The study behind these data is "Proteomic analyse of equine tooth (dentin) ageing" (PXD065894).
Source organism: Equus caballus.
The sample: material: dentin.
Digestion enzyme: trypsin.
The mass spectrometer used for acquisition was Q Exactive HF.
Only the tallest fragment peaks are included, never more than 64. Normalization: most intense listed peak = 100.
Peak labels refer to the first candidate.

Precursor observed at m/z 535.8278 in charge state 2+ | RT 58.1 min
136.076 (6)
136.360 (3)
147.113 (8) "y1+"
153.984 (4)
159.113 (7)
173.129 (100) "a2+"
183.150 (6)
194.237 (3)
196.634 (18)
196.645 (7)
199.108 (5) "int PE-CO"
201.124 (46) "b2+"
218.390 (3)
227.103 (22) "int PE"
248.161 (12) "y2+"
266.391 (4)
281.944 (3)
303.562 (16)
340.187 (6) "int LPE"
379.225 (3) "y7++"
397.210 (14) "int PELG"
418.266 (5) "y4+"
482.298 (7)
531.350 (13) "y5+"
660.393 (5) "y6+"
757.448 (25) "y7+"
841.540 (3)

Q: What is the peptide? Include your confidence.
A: SILPELGITK - 0.99

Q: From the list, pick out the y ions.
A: y1, y2, y4, y5, y6 and y7.

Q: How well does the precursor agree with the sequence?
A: The mass error is +2.6 ppm, as the calculated m/z is 535.8264.